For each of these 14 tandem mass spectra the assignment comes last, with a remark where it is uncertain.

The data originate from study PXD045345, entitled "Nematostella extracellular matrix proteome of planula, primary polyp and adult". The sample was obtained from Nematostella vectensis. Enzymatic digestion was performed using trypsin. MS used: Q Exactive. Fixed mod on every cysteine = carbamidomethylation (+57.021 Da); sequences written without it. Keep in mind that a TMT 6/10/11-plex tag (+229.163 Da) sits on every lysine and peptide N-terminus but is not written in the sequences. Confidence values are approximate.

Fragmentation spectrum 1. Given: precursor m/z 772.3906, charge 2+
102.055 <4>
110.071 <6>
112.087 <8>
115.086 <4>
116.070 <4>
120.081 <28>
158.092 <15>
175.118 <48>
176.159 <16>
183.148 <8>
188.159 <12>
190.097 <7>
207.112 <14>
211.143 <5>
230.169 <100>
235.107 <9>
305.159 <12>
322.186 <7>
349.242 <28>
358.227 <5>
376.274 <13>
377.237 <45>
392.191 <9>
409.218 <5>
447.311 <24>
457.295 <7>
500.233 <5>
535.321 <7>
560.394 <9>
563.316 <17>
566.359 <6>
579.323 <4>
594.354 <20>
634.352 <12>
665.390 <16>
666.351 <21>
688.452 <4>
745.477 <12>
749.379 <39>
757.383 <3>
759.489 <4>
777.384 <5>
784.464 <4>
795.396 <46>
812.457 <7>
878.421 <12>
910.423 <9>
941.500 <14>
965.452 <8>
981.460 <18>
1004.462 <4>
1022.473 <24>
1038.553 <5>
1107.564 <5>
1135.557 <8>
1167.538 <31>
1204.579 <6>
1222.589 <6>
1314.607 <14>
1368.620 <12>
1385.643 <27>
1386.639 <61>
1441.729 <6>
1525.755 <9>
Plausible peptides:
* FWADESGLSFR (0.99)
Protein's organism: Nematostella vectensis
Identified fragments: immonium E = 102.055, immonium R-NH3 = 112.087, immonium F = 120.081, y1-NH3 = 158.092, y1 = 175.118, internal-SF-CO = 207.112, tag ion = 230.169, internal-SF = 235.107, y2-NH3 = 305.159, y2 = 322.186, a1 = 349.242, b1 = 377.237, y3-NH3 = 392.191, y3 = 409.218, a2 = 535.321, b2 = 563.316, y5 = 579.323, b3 = 634.352, y6 = 666.351, b4 = 749.379, y7-H2O = 777.384, y7 = 795.396, b5 = 878.421, y8 = 910.423, b6 = 965.452, y9 = 981.460, b7-H2O = 1004.462, b7 = 1022.473, a8 = 1107.564, b8 = 1135.557, y10 = 1167.538, b9-H2O = 1204.579, b9 = 1222.589

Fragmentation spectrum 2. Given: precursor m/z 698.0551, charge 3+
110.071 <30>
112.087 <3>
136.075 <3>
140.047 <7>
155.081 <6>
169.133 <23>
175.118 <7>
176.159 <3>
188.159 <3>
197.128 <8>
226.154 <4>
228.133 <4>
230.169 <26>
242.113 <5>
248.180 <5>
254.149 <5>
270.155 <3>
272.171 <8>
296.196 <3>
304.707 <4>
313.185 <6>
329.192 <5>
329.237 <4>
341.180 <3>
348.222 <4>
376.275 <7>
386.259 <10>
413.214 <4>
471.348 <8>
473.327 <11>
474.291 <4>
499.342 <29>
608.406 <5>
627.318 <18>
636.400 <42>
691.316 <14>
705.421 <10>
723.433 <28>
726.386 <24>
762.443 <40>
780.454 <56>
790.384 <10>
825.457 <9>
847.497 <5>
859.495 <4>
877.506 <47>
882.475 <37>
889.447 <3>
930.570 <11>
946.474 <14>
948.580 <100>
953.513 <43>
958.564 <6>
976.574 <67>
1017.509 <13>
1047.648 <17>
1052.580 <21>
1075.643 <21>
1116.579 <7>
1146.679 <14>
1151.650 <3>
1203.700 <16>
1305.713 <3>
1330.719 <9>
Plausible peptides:
* VGIHSGPVVAGVVGNTM(+15.99)PR (0.99)
Protein's organism: Nematostella vectensis
Identified fragments: immonium H = 110.071, immonium R-NH3 = 112.087, internal-GP = 155.081, internal-PV-CO = 169.133, y1 = 175.118, internal-PV = 197.128, internal-VAG = 228.133, tag ion = 230.169, internal-SGP = 242.113, internal-GPV = 254.149, y2 = 272.171, internal-PVV = 296.196, internal-GVVG = 313.185, b1 = 329.237, internal-SGPV = 341.180, b2 = 386.259, a3 = 471.348, b3 = 499.342, a4 = 608.406, y6-CH4SO = 627.318, b4 = 636.400, y6 = 691.316, b5-H2O = 705.421, b5 = 723.433, y7-CH4SO = 726.386, b6-H2O = 762.443, b6 = 780.454, y7 = 790.384, y8-CH4SO = 825.457, b7-H2O = 859.495, b7 = 877.506, y9-CH4SO = 882.475, y8 = 889.447, y9 = 946.474, a8 = 948.580, y10-CH4SO = 953.513, b8-H2O = 958.564, b8 = 976.574, y10 = 1017.509, a9 = 1047.648, y11-CH4SO = 1052.580, b9 = 1075.643, y11 = 1116.579, b10 = 1146.679, y12-CH4SO = 1151.650, b11 = 1203.700

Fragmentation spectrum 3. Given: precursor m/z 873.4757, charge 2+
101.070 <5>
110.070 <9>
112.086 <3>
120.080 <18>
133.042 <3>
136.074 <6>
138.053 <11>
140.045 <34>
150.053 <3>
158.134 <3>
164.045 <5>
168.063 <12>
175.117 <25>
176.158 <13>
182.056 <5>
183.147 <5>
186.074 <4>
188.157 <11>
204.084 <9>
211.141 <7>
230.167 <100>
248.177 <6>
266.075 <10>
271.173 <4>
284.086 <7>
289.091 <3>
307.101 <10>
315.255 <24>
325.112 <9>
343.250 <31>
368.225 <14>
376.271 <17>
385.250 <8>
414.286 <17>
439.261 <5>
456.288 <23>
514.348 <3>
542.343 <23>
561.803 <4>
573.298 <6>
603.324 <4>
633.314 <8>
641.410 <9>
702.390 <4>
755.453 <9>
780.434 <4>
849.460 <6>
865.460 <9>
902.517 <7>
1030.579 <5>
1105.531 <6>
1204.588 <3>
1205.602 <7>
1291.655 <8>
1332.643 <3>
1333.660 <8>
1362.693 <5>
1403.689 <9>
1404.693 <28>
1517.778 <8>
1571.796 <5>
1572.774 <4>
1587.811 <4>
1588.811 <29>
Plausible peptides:
* IAQVNFQMEAPLR (0.99)
Protein's organism: Nematostella vectensis
Identified fragments: immonium Q = 101.070, immonium R-NH3 = 112.086, immonium F = 120.080, y1 = 175.117, tag ion = 230.167, y2-NH3 = 271.173, a1 = 315.255, b1 = 343.250, y3-NH3 = 368.225, y3 = 385.250, b2 = 414.286, y4-NH3 = 439.261, y4 = 456.288, a3 = 514.348, b3 = 542.343, b4 = 641.410, b5 = 755.453, b6 = 902.517, b7 = 1030.579, y9 = 1105.531, y10 = 1204.588, y12 = 1403.689

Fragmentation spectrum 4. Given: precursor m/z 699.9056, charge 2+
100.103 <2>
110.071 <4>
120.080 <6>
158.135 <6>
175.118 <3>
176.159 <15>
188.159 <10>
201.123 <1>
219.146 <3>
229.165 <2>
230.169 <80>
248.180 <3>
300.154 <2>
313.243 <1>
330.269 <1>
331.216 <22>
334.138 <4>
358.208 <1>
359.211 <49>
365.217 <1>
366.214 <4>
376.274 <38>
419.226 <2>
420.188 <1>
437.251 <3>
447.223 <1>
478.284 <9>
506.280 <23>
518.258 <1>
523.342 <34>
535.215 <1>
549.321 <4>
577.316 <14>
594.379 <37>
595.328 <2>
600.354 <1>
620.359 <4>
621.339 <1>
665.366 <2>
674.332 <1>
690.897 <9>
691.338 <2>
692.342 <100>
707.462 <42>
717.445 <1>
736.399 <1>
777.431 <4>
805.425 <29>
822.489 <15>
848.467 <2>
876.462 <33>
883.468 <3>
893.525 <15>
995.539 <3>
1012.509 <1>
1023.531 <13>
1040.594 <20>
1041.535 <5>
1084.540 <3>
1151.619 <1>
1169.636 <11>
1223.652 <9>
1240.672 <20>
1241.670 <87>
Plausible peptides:
* EFADIAFK (0.99)
Protein's organism: Nematostella vectensis
Identified fragments: immonium F = 120.080, tag ion = 230.169, internal-ADI = 300.154, a1 = 331.216, internal-FAD = 334.138, b1 = 359.211, y1 = 376.274, internal-FADI = 447.223, a2 = 478.284, b2 = 506.280, y2 = 523.342, a3 = 549.321, b3 = 577.316, y3 = 594.379, b4-H2O = 674.332, p-H2O++ = 690.897, b4 = 692.342, y4 = 707.462, a5 = 777.431, b5 = 805.425, y5 = 822.489, a6 = 848.467, b6 = 876.462, y6 = 893.525, a7 = 995.539, b7 = 1023.531, y7 = 1040.594

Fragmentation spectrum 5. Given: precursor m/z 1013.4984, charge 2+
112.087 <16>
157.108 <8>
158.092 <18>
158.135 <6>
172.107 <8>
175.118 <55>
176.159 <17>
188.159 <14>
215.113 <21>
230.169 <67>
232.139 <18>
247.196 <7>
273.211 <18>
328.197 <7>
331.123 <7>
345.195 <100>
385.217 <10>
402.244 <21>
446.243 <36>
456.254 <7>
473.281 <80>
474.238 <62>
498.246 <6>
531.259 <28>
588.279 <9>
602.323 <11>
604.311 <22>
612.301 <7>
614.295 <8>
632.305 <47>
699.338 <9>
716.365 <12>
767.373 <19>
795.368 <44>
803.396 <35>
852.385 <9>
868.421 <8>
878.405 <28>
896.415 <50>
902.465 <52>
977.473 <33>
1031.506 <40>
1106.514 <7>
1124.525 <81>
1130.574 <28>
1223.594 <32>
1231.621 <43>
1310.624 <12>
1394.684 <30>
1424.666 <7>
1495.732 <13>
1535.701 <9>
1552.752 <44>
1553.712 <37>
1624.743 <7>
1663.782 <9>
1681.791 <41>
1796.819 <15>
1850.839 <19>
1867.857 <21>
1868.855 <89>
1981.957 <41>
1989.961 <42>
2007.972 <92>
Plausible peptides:
* DEGTYTVEVSNEAGLGR (0.99)
Protein's organism: Nematostella vectensis
Identified fragments: immonium R-NH3 = 112.087, y1-H2O = 157.108, y1-NH3 = 158.092, y1 = 175.118, y2-NH3 = 215.113, tag ion = 230.169, y2 = 232.139, y3-NH3 = 328.197, internal-SNE = 331.123, b1 = 345.195, y4-NH3 = 385.217, y4 = 402.244, a2 = 446.243, y5-NH3 = 456.254, y5 = 473.281, b2 = 474.238, b3 = 531.259, y6 = 602.323, a4 = 604.311, b4-H2O = 614.295, b4 = 632.305, y7-NH3 = 699.338, y7 = 716.365, a5 = 767.373, b5 = 795.368, y8 = 803.396, a6 = 868.421, b6-H2O = 878.405, b6 = 896.415, y9 = 902.465, b7-H2O = 977.473, y10 = 1031.506, b8-H2O = 1106.514, b8 = 1124.525, y11 = 1130.574, b9 = 1223.594, y12 = 1231.621, b10 = 1310.624, y13 = 1394.684, b11 = 1424.666, y14 = 1495.732, b12-H2O = 1535.701, y15 = 1552.752, b12 = 1553.712, b13 = 1624.743

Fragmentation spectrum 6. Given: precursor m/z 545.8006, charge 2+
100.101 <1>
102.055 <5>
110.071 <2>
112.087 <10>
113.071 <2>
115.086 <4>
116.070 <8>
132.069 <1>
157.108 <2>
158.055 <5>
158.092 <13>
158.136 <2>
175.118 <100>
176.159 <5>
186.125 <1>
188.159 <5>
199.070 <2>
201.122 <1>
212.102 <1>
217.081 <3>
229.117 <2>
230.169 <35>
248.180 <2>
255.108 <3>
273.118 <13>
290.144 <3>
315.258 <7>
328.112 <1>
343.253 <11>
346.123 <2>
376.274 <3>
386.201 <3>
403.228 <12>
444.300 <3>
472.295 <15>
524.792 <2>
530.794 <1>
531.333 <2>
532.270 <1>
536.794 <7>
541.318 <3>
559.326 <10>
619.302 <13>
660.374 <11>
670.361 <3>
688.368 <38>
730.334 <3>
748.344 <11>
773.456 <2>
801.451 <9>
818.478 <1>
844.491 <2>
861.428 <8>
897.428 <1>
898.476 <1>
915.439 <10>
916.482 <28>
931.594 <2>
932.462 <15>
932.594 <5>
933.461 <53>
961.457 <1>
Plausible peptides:
* LESELDR (0.99)
Protein's organism: Nematostella vectensis
Identified fragments: immonium E = 102.055, immonium R-NH3 = 112.087, y1-H2O = 157.108, y1-NH3 = 158.092, y1 = 175.118, internal-ES-H2O = 199.070, internal-LD-CO = 201.122, internal-ES = 217.081, internal-LD = 229.117, tag ion = 230.169, y2-NH3 = 273.118, y2 = 290.144, a1 = 315.258, internal-ESE-H2O = 328.112, b1 = 343.253, internal-ESE = 346.123, y3-NH3 = 386.201, y3 = 403.228, a2 = 444.300, b2 = 472.295, a3 = 531.333, y4 = 532.270, p-H2O++ = 536.794, b3-H2O = 541.318, b3 = 559.326, y5 = 619.302, a4 = 660.374, b4-H2O = 670.361, b4 = 688.368, y6-H2O = 730.334, y6 = 748.344, a5 = 773.456, b5 = 801.451, b6-H2O = 898.476, b6 = 916.482

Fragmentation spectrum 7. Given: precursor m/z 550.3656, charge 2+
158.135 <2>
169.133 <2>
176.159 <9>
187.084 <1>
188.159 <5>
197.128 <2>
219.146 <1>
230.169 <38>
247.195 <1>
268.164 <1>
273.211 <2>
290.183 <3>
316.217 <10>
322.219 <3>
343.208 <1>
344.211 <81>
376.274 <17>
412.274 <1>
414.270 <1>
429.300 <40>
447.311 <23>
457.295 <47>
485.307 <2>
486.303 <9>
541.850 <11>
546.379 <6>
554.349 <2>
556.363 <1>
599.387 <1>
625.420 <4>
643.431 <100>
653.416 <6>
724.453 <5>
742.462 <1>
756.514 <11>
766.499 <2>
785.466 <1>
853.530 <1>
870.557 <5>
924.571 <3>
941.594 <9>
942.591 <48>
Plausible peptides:
* GGIPGLK (0.75)
Identified fragments: tag ion = 230.169, internal-GIP = 268.164, a2 = 316.217, y4++ = 322.219, b2 = 344.211, y1 = 376.274, a3 = 429.300, b3 = 457.295, p-NH3++ = 541.850, y3 = 546.379, b4 = 554.349, y4-H2O = 625.420, y4 = 643.431, b6 = 724.453, y5 = 756.514

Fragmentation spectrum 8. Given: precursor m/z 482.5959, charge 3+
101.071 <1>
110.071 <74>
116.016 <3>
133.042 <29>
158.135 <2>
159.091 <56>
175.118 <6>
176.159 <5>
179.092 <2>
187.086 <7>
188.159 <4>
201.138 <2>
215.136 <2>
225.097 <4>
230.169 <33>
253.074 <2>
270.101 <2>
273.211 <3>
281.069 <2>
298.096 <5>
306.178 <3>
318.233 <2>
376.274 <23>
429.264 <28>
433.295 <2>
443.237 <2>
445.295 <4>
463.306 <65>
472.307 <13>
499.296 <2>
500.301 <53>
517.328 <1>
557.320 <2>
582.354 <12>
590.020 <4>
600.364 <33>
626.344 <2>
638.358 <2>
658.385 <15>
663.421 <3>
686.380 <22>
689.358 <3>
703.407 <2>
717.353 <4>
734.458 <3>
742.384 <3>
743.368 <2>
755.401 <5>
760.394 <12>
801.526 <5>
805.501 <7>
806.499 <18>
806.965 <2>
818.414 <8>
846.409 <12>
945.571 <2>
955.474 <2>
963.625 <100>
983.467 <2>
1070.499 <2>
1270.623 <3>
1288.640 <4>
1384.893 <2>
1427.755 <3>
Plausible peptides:
* AQAWCHSK (0.99)
Protein's organism: Nematostella vectensis
Identified fragments: immonium Q = 101.071, immonium H = 110.071, immonium C(cam) = 133.042, immonium W = 159.091, internal-HS = 225.097, tag ion = 230.169, internal-CH-CO = 270.101, a1 = 273.211, internal-CH = 298.096, y1 = 376.274, b2 = 429.264, y2-H2O = 445.295, y2 = 463.306, a3 = 472.307, b3 = 500.301, y3-H2O = 582.354, y3 = 600.364, a4 = 658.385, b4 = 686.380, y4-H2O = 742.384, y4-NH3 = 743.368, y4 = 760.394, a5 = 818.414, b5 = 846.409, a6 = 955.474, b6 = 983.467, b7 = 1070.499

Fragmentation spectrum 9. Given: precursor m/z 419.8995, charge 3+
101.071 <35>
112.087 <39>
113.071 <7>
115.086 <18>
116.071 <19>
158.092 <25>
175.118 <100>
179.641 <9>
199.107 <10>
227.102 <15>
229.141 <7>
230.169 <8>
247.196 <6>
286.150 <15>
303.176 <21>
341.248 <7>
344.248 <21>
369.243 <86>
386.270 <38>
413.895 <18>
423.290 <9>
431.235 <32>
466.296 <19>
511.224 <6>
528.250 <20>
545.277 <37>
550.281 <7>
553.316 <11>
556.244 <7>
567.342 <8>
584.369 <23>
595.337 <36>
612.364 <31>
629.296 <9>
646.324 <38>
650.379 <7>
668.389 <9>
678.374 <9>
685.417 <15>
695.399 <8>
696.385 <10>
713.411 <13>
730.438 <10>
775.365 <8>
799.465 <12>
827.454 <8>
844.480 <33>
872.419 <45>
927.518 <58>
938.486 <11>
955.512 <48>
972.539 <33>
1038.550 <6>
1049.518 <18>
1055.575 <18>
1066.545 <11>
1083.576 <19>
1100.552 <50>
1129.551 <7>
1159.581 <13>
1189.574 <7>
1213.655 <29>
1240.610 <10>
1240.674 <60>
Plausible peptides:
* RPETNQQR (0.99)
Protein's organism: Nematostella vectensis
Identified fragments: immonium Q = 101.071, immonium R-NH3 = 112.087, y1-NH3 = 158.092, y1 = 175.118, internal-PE-CO = 199.107, internal-PE = 227.102, tag ion = 230.169, y2-NH3 = 286.150, y2 = 303.176, b1 = 386.270, p-H2O+++ = 413.895, y3 = 431.235, b2-NH3 = 466.296, y4-NH3 = 528.250, y4 = 545.277, a3 = 584.369, b3-NH3 = 595.337, b3 = 612.364, y5-NH3 = 629.296, y5 = 646.324, a4 = 685.417, b4-H2O = 695.399, b4-NH3 = 696.385, b4 = 713.411, y6 = 775.365, b5 = 827.454, y7 = 872.419, a6 = 927.518, b6-NH3 = 938.486, b6 = 955.512, a7 = 1055.575, b7-NH3 = 1066.545, b7 = 1083.576

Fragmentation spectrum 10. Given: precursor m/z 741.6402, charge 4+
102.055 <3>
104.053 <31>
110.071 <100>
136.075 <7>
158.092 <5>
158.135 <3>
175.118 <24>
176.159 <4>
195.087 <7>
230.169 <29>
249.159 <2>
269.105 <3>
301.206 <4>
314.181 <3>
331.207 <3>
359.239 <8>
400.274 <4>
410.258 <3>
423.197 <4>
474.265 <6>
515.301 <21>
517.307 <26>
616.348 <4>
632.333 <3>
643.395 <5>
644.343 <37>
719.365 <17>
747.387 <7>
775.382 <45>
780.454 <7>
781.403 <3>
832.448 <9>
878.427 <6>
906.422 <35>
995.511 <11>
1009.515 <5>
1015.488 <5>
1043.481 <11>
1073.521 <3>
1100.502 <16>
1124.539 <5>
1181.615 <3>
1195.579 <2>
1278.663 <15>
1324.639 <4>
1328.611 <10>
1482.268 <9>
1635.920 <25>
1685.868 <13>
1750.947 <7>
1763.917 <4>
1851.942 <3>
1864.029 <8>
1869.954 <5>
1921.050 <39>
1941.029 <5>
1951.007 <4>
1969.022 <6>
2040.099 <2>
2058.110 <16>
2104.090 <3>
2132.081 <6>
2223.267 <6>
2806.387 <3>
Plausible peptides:
* AVDEMMHGLDKPSVYISDSVGVR (0.99)
Protein's organism: Nematostella vectensis
Identified fragments: immonium E = 102.055, immonium M = 104.053, immonium H = 110.071, immonium Y = 136.075, y1-NH3 = 158.092, y1 = 175.118, internal-HG = 195.087, tag ion = 230.169, internal-MH = 269.105, b1 = 301.206, y3-NH3 = 314.181, y3 = 331.207, b2 = 400.274, internal-HGLD = 423.197, b3 = 515.301, y5 = 517.307, a4 = 616.348, y6 = 632.333, internal-GLDK = 643.395, b4 = 644.343, y7 = 719.365, a5 = 747.387, b5 = 775.382, y8 = 832.448, a6 = 878.427, b6 = 906.422, y9 = 995.511, a7 = 1015.488, b7 = 1043.481, b8 = 1100.502, y11 = 1181.615, b9-H2O = 1195.579, y12 = 1278.663, b10 = 1328.611, p++ = 1482.268, y13 = 1635.920, b11 = 1685.868, y14 = 1750.947, b13-H2O = 1851.942, y15 = 1864.029, b13 = 1869.954, y16 = 1921.050, a14 = 1941.029, b14-H2O = 1951.007, b14 = 1969.022, y17-H2O = 2040.099, y17 = 2058.110, a15 = 2104.090, b15 = 2132.081

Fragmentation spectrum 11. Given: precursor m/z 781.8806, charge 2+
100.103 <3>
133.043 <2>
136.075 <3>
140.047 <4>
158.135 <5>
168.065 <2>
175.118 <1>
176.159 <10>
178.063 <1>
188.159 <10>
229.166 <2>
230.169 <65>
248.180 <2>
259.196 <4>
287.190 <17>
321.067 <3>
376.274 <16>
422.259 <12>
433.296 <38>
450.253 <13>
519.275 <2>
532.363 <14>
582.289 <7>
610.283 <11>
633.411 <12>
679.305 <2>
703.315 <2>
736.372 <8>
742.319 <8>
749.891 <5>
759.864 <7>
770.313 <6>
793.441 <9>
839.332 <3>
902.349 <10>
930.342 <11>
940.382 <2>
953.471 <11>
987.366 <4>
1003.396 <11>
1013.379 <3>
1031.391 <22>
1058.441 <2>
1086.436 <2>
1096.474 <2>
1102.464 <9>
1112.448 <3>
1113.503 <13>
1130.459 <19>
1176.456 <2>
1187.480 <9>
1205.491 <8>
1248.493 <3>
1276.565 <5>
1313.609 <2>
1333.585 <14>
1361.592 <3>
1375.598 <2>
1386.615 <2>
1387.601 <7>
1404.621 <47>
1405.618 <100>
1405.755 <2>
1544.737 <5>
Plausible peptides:
* GYCCCTVGK (0.99)
Protein's organism: Nematostella vectensis
Identified fragments: immonium C(cam) = 133.043, immonium Y = 136.075, tag ion = 230.169, a1 = 259.196, b1 = 287.190, internal-CC = 321.067, y1 = 376.274, a2 = 422.259, y2 = 433.296, b2 = 450.253, y3 = 532.363, a3 = 582.289, b3 = 610.283, y4 = 633.411, a4 = 742.319, b4 = 770.313, y5 = 793.441, a5 = 902.349, b5 = 930.342, y6 = 953.471, a6 = 1003.396, b6-H2O = 1013.379, b6 = 1031.391, y7-NH3 = 1096.474, a7 = 1102.464, b7-H2O = 1112.448, y7 = 1113.503, b7 = 1130.459, b8 = 1187.480, y8 = 1276.565

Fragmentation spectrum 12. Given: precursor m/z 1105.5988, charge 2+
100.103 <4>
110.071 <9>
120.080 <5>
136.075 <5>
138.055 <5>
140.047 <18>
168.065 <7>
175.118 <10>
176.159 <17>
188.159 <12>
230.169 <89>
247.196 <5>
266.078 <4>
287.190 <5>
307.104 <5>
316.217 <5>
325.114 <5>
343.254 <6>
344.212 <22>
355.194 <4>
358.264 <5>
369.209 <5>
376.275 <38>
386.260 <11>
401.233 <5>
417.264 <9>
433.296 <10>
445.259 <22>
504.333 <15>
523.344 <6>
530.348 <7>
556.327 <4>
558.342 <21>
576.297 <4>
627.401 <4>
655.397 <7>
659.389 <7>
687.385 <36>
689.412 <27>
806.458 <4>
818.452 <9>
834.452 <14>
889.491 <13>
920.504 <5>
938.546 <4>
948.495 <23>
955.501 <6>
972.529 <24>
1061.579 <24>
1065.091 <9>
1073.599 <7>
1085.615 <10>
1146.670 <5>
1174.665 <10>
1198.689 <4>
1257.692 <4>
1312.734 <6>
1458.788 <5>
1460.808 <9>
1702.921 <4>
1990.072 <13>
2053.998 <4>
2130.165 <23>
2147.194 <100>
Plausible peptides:
* NTLEFNLIM(+15.99)AEGQQK (0.99)
Identified fragments: immonium F = 120.080, tag ion = 230.169, a1 = 316.217, b1 = 344.212, y1-H2O = 358.264, y1 = 376.275, a2 = 417.264, b2 = 445.259, y2 = 504.333, a3 = 530.348, b3 = 558.342, a4 = 659.389, b4 = 687.385, y4 = 689.412, a5 = 806.458, y5 = 818.452, b5 = 834.452, y6 = 889.491, a6 = 920.504, b6 = 948.495, y7-CH4SO = 972.529, b7 = 1061.579, p-CH4SO++ = 1073.599, y8-CH4SO = 1085.615, a8 = 1146.670, b8 = 1174.665, y9-CH4SO = 1198.689, b9-CH4SO = 1257.692, y10-CH4SO = 1312.734

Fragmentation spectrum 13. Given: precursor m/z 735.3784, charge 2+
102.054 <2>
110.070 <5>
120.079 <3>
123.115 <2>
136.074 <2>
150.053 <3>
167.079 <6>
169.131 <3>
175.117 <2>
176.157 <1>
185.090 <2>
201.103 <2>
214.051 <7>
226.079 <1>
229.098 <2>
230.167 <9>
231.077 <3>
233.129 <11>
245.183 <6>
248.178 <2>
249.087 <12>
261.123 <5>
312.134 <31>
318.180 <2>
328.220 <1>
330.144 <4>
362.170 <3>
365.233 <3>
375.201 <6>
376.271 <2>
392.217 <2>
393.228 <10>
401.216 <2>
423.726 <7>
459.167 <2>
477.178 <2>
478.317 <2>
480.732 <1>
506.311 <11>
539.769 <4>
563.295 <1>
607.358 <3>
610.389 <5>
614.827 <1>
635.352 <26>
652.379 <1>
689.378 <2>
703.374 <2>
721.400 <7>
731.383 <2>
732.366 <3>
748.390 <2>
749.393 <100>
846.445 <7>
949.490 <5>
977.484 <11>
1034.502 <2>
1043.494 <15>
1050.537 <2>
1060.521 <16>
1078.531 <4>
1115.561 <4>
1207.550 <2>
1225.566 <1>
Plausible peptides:
* YLENPMTM(+15.99)LL (0.99)
Protein's organism: Nematostella vectensis
Identified fragments: immonium E = 102.054, immonium Y = 136.074, internal-PM-CO = 201.103, internal-PM = 229.098, tag ion = 230.167, internal-TM(+15.99)-H2O = 231.077, internal-M(+15.99)L-CO = 233.129, y2 = 245.183, internal-TM(+15.99) = 249.087, internal-M(+15.99)L = 261.123, internal-PMT-H2O = 312.134, y3-CH4SO = 328.220, internal-PMT = 330.144, internal-TM(+15.99)L = 362.170, a1 = 365.233, y3 = 392.217, b1 = 393.228, internal-PMTM(+15.99) = 477.178, a2 = 478.317, b2 = 506.311, a3 = 607.358, b3 = 635.352, p-CH4SO++ = 703.374, a4 = 721.400, b4-H2O = 731.383, b4-NH3 = 732.366, b4 = 749.393, b5 = 846.445, a6 = 949.490, b6 = 977.484, a7 = 1050.537, b7-H2O = 1060.521, b7 = 1078.531, b8-H2O = 1207.550, b8 = 1225.566

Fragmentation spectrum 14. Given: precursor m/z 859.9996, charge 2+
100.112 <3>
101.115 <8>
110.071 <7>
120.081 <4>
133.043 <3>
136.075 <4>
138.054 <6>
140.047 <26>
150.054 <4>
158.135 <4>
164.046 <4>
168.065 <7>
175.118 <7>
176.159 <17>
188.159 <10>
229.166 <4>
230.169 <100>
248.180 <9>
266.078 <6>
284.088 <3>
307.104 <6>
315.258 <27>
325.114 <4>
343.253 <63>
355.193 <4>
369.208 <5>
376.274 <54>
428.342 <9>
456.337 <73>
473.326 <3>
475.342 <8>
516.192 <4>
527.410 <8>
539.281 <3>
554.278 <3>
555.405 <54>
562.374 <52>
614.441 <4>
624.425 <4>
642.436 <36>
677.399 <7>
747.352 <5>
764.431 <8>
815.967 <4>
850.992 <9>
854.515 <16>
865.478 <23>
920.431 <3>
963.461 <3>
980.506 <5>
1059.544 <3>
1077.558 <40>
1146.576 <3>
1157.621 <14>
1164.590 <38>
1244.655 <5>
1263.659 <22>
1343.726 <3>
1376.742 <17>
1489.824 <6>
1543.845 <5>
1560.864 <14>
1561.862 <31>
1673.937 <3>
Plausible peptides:
* LLVSPDTSDSVK (0.99)
Protein's organism: Nematostella vectensis
Identified fragments: tag ion = 230.169, a1 = 315.258, b1 = 343.253, y1 = 376.274, a2 = 428.342, b2 = 456.337, y2 = 475.342, internal-PDTSD = 516.192, a3 = 527.410, y8++ = 539.281, b3 = 555.405, y3 = 562.374, a4 = 614.441, b4-H2O = 624.425, b4 = 642.436, y4 = 677.399, y5 = 764.431, p-H2O++ = 850.992, b6 = 854.515, y6 = 865.478, y7 = 980.506, y8-H2O = 1059.544, y8 = 1077.558, y9-H2O = 1146.576, b9 = 1157.621, y9 = 1164.590, b10 = 1244.655, y10 = 1263.659, b11 = 1343.726, y11 = 1376.742